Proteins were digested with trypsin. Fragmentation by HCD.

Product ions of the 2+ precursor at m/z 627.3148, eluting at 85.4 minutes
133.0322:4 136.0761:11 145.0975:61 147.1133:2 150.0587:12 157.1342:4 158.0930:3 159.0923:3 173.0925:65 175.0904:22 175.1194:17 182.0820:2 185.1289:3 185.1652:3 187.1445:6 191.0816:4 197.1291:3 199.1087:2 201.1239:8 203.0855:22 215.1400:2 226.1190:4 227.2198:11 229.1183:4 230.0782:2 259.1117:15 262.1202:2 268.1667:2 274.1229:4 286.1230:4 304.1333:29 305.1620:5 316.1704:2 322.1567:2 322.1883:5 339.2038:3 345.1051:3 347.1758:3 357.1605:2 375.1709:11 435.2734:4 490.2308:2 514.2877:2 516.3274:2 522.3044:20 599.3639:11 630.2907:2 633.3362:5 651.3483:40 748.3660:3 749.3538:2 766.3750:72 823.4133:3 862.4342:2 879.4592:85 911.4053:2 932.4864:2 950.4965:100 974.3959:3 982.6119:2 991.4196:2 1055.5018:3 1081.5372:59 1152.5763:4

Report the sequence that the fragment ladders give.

Since the precursor at m/z 627.3148 has charge 2+, its neutral mass is 1252.615 Da.

The y series is read from the C-terminus and starts from water plus a proton (19.018):
y1 175.1194: +156.1016 = R
y2 322.1883: +147.0689 = F
y3 435.2734: +113.0851 = L/I
y4 522.3044: +87.0310 = S
y5 651.3483: +129.0439 = E
y6 766.3750: +115.0267 = D
y7 879.4592: +113.0842 = L/I
y8 950.4965: +71.0373 = A
y9 1081.5372: +131.0407 = M
y10 1152.5763: +71.0391 = A
The gap from the last y ion to the whole peptide (MH+) is 101.05, which corresponds to T

b series, read from the N-terminus, starting from a proton (1.007):
b2 173.0925: +172.0852 = possibly A + T
b3 304.1333: +131.0408 = M
b4 375.1709: +71.0376 = A

matched_peptide = TAMALDESLFR; calculated_mass = 1252.612 Da. The steps do not tell L from I, so the letters chosen there are not shown by the ladders.

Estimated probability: 99%
Fragment annotation: 145.0975 is a2, 157.1342 is AL-CO internal, 158.0930 is y1-NH3, 173.0925 is b2, 175.0904 is AM-CO internal, 175.1194 is y1, 185.1289 is AL internal, 201.1239 is SL internal, 203.0855 is AM internal, 229.1183 is LD internal, 274.1229 is AMA internal, 286.1230 is b3-H2O, 304.1333 is b3, 305.1620 is y2-NH3, 316.1704 is MAL internal, 322.1883 is y2, 347.1758 is a4, 357.1605 is b4-H2O, 375.1709 is b4, 435.2734 is y3, 522.3044 is y4, 633.3362 is y5-H2O, 651.3483 is y5, 748.3660 is y6-H2O, 749.3538 is y6-NH3, 766.3750 is y6, 862.4342 is y7-NH3, 879.4592 is y7, 932.4864 is y8-H2O, 950.4965 is y8, 1081.5372 is y9, 1152.5763 is y10